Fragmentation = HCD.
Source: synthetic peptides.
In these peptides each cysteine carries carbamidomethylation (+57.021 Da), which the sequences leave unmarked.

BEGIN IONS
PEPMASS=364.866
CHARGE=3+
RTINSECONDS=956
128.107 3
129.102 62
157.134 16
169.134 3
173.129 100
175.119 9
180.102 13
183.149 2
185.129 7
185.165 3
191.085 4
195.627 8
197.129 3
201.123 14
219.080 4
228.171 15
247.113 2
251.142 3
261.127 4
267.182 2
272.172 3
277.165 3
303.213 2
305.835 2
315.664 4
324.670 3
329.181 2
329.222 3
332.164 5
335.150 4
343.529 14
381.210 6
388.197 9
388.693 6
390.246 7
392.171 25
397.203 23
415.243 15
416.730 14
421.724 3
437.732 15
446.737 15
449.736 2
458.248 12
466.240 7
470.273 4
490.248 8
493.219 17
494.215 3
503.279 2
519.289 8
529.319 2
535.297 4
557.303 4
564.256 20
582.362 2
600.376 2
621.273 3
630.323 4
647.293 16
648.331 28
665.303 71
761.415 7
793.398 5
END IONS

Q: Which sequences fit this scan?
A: SLVKTATGCR
Confidence in the match: near certain
Alternatives: n/a

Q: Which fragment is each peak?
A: 175.119 y1; 335.150 y2; 392.171 y3; 493.219 y4; 247.113 y4(2+); 564.256 y5; 665.303 y6; 793.398 y7; 397.203 y7(2+); 446.737 y8(2+); 503.279 y9(2+); 201.123 b2; 600.376 b6; 647.293 y6-18; 388.197 y7-18(2+); 388.693 y7-17(2+); 437.732 y8-18(2+); 582.362 b6-18; 173.129 a2; 228.171 internal VK

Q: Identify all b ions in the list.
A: b2 and b6.

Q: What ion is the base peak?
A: The signal at m/z 173.129 is annotated a2: the first 2 residues (SL), charge 1+, minus CO.

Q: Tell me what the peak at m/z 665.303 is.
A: m/z 665.303, ion y6, the last 6 residues (TATGCR), charge 1+.

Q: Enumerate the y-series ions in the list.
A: y1, y2, y3, y4, y5, y6, y7, y8 and y9.